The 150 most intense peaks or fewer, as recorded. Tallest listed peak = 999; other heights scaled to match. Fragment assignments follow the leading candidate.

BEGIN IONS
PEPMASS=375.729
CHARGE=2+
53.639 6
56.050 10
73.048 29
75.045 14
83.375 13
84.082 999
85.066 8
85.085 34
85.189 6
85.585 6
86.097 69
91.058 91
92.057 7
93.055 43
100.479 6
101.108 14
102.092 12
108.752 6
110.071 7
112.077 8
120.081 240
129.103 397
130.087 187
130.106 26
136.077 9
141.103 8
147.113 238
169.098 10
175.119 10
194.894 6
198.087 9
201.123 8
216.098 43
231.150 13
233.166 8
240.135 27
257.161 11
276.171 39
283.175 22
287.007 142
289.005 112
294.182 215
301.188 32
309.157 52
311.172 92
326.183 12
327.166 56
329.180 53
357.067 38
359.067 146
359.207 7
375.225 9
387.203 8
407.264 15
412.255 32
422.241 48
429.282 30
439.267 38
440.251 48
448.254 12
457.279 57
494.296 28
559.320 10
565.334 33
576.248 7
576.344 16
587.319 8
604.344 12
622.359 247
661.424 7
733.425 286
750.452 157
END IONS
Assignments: 147.113 [y(1)]; 294.182 [y(2)]; 407.264 [y(3)]; 494.296 [y(4)]; 565.334 [y(5)]; 283.175 [y(5)²⁺]; 622.359 [y(6)]; 257.161 [b(3)]; 457.279 [b(5)]; 604.344 [b(6)]; 129.103 [y(1)-H2O]; 130.087 [y(1)-NH3]; 276.171 [y(2)-H2O]; 169.098 [b(2)-NH3]; 240.135 [b(3)-NH3]; 326.183 [b(4)-H2O]; 327.166 [b(4)-NH3]; 439.267 [b(5)-H2O]; 440.251 [b(5)-NH3]; 587.319 [b(6)-NH3]; 101.108 [a(1)]; 429.282 [a(5)]; 750.452 [prec]; 198.087 [internal GAS-H2O]; 216.098 [internal GAS]; 329.180 [internal GASL]; 84.082 [imm(K-NH3)]; 86.097 [imm(L/I)]; 120.081 [imm(F)]; 85.085 [imm(K-NH3) 13C]; 130.106 [y(1)-H2O 13C]
Rank 1: KGASLFK (prob. 99%)
Mods: none; Formula: C35H59N9O9; Theoretical neutral mass: 749.4436 Da; Matched intensity: 71%; Bonds covered: 6 of 6; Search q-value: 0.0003; Taxon: Verticillium dahliae; Precursor neutral mass: 749.443 Da; Residues whose order the peaks leave open: none

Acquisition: The biological source of the sample is Verticillium dahliae JR2. The sample: strain: JR2; material: mycelium; medium: potato dextrose medium; time: 72 h growth; extract: GFP-Trap affinity pull-down. The protease used was trypsin. Instrument of acquisition: Q Exactive HF. Where isotope peaks gave a fragment's charge, it was converted to its singly charged m/z.